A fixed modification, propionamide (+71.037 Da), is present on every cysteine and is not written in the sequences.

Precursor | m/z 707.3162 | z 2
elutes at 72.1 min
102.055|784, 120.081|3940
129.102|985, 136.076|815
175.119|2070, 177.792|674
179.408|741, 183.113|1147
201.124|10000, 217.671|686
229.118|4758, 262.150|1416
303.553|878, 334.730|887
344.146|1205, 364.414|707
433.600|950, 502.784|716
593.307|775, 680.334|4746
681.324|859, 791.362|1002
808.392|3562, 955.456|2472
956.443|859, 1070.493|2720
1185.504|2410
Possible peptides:
1) DLDDFQSW(+31.99)LSR, probability 0.85
Modifications: dioxidation on W8 | Formula: C61H88N16O23 | Precursor error: -2.1 ppm | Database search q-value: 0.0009 | Protein: Spectrin beta chain (SPTBN1, A0A3Q1MXU7) | Protein positions: 1070-1080 | Measured neutral mass: 1412.618 Da | Order taken from the database: D1-L2, W8-L9
Peak labels:
120.08 → imm(F)
175.12 → y1
201.12 → a2
229.12 → b2
262.15 → y2
344.15 → b3
593.31 → y4
680.33 → y5
791.36 → y6-NH3
808.39 → y6
955.46 → y7
1070.49 → y8
1185.50 → y9

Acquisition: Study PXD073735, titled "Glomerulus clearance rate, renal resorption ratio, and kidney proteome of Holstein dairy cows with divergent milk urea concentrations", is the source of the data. Taxonomy: Bos taurus. Conditions of this sample: strain: German Holstein; material: kidney cortex and medulla; medium: total mixed ration, 15% crude protein. Digestion enzyme: trypsin. Acquisition instrument: Q Exactive HF.